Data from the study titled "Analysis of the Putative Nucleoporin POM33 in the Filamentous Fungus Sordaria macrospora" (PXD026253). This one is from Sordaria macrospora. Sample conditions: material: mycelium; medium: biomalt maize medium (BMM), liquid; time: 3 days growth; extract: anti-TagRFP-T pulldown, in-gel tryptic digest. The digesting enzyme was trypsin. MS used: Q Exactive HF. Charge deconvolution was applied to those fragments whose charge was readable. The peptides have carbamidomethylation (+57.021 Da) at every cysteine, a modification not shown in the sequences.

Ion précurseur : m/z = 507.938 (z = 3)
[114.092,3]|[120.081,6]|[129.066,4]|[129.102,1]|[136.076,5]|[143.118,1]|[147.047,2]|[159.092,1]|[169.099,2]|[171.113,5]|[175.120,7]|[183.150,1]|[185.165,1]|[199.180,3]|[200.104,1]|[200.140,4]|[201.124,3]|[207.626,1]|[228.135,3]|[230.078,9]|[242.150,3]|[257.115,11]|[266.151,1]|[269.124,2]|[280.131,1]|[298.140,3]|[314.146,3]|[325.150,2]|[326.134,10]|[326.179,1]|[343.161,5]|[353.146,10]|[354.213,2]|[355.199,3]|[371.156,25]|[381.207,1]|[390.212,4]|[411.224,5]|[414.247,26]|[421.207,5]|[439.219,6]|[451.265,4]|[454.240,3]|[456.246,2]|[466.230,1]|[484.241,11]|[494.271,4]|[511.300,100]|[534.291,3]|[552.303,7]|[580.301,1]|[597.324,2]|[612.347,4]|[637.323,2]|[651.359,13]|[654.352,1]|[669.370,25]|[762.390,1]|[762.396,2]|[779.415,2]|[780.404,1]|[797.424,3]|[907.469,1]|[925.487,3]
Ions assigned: 175.120 -> y1, 414.247 -> y4, 207.626 -> y4^2+, 511.300 -> y5, 612.347 -> y6, 669.370 -> y7, 797.424 -> y8, 925.487 -> y10, 257.115 -> b2, 371.156 -> b3, 484.241 -> b4, 597.324 -> b5, 654.352 -> b6, 494.271 -> y5-NH3, 651.359 -> y7-H2O, 326.179 -> y7-H2O^2+, 779.415 -> y8-H2O, 780.404 -> y8-NH3, 390.212 -> y8-H2O^2+, 907.469 -> y10-H2O, 454.240 -> y10-H2O^2+, 353.146 -> b3-H2O, 466.230 -> b4-H2O, 580.301 -> b5-NH3, 637.323 -> b6-NH3, 114.092 -> a1, 343.161 -> a3, 456.246 -> a4, 129.066 -> internal-GA, 143.118 -> internal-IG-CO, 169.099 -> internal-PA, 171.113 -> internal-IG, 200.104 -> internal-AQ, 200.140 -> internal-NL-CO, 228.135 -> internal-NL, 230.078 -> internal-DN, 242.150 -> internal-IGA, 266.151 -> internal-PPA, 314.146 -> internal-GAQG
Best candidate: [Formyl]-IDNLIGAQGTPPAAR - moderate